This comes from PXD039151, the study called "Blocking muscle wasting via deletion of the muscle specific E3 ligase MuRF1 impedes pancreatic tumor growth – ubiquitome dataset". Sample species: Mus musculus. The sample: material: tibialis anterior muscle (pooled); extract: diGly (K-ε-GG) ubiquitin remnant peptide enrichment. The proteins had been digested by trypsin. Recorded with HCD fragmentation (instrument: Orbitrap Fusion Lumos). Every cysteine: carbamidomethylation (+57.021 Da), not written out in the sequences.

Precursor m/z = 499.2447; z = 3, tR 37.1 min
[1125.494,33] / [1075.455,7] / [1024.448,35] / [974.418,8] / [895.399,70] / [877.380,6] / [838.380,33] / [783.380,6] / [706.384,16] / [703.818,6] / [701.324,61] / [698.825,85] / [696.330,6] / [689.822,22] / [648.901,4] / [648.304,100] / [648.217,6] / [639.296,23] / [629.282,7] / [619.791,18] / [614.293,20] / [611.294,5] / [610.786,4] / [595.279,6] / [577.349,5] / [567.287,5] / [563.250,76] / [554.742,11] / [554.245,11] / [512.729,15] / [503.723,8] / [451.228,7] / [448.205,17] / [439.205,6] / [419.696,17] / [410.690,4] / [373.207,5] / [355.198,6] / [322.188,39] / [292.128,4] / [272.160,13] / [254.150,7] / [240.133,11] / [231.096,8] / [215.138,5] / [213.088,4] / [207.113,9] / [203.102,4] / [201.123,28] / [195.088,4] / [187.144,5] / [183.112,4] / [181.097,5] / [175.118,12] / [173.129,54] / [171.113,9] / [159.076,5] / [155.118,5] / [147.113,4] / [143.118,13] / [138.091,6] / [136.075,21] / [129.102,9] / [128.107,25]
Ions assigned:
| m/z | ion |
|---|---|
| 175.118 | y1 |
| 322.188 | y2 |
| 451.228 | y3 |
| 614.293 | y4 |
| 701.324 | y5 |
| 838.380 | y6 |
| 419.696 | y6++ |
| 895.399 | y7 |
| 448.205 | y7++ |
| 1024.448 | y8 |
| 512.729 | y8++ |
| 1125.494 | y9 |
| 563.250 | y9++ |
| 619.791 | y10++ |
| 648.304 | y11++ |
| 698.825 | y12++ |
| 201.123 | b2 |
| 410.690 | y6-H2O++ |
| 439.205 | y7-H2O++ |
| 503.723 | y8-H2O++ |
| 554.245 | y9-H2O++ |
| 554.742 | y9-NH3++ |
| 610.786 | y10-H2O++ |
| 639.296 | y11-H2O++ |
| 689.822 | y12-H2O++ |
| 183.112 | b2-H2O |
| 240.133 | b3-H2O |
| 173.129 | a2 |
| 143.118 | internal-GL-CO |
| 159.076 | internal-TG |
| 171.113 | internal-GL |
| 187.144 | internal-LT-CO |
| 195.088 | internal-GH |
| 203.102 | internal-TE-CO |
| 213.088 | internal-TE-H2O |
| 215.138 | internal-LT |
| 231.096 | internal-TE |
| 254.150 | internal-TGL-H2O |
| 272.160 | internal-TGL |
| 373.207 | internal-TGLT |
| 136.075 | Imm-Y |
| 611.294 | y10-H2O++ M+1 |
Proposed peptides:
  VTGLTEGHSYEFR 0.99
Modifications: none; Formula: C66H98N18O22; Theoretical neutral mass: 1494.7103 Da; Mass error: +1.3 ppm; Share of listed intensity explained: 85%; From protein: Titin (Ttn, A2ASS6); Species: Mus musculus; Neutral mass: 1494.712 Da; Stretches of unproven order: none